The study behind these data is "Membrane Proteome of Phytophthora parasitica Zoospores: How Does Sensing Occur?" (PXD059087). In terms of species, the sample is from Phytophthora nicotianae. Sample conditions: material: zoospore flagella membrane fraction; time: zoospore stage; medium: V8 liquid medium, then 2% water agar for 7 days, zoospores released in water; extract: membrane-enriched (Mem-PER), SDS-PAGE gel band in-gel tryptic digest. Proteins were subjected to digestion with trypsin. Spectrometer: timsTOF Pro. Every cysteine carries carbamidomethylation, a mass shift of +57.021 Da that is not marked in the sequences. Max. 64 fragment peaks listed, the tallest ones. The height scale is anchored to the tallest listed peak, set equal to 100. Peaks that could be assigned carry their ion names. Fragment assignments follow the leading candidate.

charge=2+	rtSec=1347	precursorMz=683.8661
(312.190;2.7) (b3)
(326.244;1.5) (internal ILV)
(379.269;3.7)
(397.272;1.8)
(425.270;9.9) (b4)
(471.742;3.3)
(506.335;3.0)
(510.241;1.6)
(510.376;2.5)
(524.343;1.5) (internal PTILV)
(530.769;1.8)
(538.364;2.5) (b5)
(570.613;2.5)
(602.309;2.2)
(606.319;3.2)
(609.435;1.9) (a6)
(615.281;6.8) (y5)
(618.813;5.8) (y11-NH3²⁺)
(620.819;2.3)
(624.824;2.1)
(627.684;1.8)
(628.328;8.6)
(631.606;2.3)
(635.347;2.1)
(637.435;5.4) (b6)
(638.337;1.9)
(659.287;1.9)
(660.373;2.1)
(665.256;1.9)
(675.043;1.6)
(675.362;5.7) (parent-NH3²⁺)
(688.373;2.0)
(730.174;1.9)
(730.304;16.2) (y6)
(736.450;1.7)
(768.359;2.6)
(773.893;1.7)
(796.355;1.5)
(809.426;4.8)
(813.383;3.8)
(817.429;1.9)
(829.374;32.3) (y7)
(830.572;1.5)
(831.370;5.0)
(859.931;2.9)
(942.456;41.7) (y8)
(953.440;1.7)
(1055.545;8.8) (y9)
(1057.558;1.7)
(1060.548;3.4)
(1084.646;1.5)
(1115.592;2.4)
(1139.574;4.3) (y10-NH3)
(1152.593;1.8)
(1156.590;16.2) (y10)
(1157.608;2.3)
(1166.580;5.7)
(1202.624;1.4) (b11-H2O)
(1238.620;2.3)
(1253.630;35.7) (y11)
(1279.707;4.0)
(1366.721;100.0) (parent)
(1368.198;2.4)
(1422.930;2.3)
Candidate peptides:
* LPTILVDEDSHK: 99%
Modifications: none
Calculated monoisotopic mass: 1365.7140 Da
Mass error: +2.7 ppm
Matched intensity: 72%
Bonds covered: 7 of 11
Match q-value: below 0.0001